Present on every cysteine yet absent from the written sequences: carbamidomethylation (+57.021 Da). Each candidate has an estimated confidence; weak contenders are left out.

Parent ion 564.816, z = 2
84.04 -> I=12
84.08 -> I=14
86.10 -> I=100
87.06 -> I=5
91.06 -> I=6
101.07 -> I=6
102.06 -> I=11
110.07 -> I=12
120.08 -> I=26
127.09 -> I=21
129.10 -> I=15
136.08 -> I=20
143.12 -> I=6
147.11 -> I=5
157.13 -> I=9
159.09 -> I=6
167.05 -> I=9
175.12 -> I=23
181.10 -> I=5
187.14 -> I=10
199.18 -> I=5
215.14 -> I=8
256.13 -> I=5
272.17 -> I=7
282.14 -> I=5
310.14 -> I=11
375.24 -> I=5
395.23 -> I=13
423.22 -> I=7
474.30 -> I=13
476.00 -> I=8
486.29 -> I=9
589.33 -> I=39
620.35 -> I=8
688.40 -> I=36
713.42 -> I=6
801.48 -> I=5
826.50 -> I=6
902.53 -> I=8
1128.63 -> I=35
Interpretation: EPTLVDVSIR 99%
Molecular formula: C49H85N13O17
Share of listed intensity explained: 51%
Bonds covered: 7 of 9
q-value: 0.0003
Peaks accounted for: 84.04 imm. E-H2O | 86.10 imm. L/I | 102.06 a1 | 175.12 y1 | 187.14 internal-TL-CO | 215.14 internal-TL | 310.14 b3-H2O | 375.24 y3 | 423.22 b4-H2O | 474.30 y4 | 589.33 y5 | 688.40 y6 | 801.48 y7 | 902.53 y8

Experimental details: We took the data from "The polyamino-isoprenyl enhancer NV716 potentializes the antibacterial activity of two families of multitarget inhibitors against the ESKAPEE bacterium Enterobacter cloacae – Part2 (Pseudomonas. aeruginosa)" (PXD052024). The biological material was derived from Pseudomonas aeruginosa BWHPSA046. The sample: strain: PAO1; material: total cell lysate; extract: streptavidin enrichment of desthiobiotin-clicked proteins. Digestion: trypsin. The spectra were recorded on Q Exactive Plus. Fragment m/z values are singly charged equivalents where a charge could be assigned, and as recorded otherwise.